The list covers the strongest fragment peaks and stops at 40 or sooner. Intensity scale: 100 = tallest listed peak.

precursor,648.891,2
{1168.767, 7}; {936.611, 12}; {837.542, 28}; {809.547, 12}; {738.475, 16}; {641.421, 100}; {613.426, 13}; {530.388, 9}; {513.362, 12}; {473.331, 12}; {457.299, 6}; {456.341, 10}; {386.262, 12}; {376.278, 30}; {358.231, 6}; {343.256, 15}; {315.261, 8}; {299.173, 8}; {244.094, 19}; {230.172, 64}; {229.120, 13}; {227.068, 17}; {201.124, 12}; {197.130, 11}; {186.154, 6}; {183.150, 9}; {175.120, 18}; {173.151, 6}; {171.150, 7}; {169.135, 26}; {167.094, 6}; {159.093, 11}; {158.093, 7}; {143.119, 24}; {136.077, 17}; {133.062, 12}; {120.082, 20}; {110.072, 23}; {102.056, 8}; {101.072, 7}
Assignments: 133.06 is y1; 343.26 is b1; 456.34 is b2; 513.36 is b3; 641.42 is b4; 738.48 is b5; 837.54 is b6; 936.61 is b7; 244.09 is y2-18; 315.26 is a1; 613.43 is a4; 809.55 is a6; 299.17 is internal-LGQ; 101.07 is Imm-Q; 102.06 is Imm-E; 230.17 is cleaved tag
Match: [+229.1629]-ILGQPVVVEN [0.80] or [+229.1629]-LLGQPVVVEN [0.15]
Neutral mass: 1295.767 Da

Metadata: Taxonomy: Cupriavidus necator H16. Conditions of this sample: strain: H16; material: cells. Proteins were subjected to digestion with trypsin. For these measurements the instrument was Q Exactive. Charge deconvolution was applied to those fragments whose charge was readable.